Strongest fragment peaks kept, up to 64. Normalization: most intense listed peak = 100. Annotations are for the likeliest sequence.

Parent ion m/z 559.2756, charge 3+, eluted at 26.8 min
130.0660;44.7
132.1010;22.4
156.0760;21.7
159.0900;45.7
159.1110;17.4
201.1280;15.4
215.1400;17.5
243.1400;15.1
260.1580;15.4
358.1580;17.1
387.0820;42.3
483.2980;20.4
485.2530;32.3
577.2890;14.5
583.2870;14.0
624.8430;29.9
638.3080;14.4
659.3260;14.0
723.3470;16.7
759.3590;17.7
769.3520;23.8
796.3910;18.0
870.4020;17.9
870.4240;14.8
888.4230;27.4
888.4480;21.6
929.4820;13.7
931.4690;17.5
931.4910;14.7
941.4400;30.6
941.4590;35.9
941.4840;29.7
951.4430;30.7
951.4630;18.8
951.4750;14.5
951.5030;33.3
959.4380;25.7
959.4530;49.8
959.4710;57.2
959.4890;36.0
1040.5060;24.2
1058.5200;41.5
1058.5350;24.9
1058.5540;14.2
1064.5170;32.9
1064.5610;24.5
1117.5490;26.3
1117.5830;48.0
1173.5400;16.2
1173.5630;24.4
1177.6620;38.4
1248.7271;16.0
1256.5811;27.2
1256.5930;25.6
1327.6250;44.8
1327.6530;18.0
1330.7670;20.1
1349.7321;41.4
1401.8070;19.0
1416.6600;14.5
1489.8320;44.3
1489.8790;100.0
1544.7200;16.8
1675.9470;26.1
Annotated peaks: y1 +I 132.1010, y2 +Q 260.1580, b3 +EDL 358.1580, b7 888.4230, b8 +A 959.4530, b9 +V 1058.5200, b10 +D 1173.5400, b13 +TAA 1416.6600, b14 +Q 1544.7200, b5-H2O 583.2870, b6-H2O 769.3520, b7-H2O 870.4020, b8-H2O 941.4400, b9-H2O 1040.5060, b11-H2O 1256.5930, b12-H2O 1327.6250, a8 931.4690, Imm-W 159.0900
Leading candidate: EDLRSWTAVDTAAQI (very likely)
Monoisotopic mass: 1674.8213 Da | Mass error: -9.7 ppm | Share of listed intensity explained: 27% | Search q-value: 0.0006 | Source protein: HLA class I histocompatibility antigen, alpha chain E (HLA-E, P13747) | Protein's organism: Homo sapiens | Residues the ladder does not order: E1-L3, R4-T7, T11-A13

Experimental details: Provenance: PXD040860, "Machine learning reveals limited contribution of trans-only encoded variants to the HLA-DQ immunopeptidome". The analysed material came from Homo sapiens. Experimental condition: run type: fraction series; strain: IHW09060; material: HLA-homozygous B lymphoblastoid cells; medium: RPMI with 15% fetal bovine serum and sodium pyruvate; extract: HLA-DQ-bound peptides (SPVL3 antibody affinity eluate); fraction: RP-HPLC fraction 24. Which protease was used? None; the peptides were measured undigested. Recorded on TripleTOF 5600.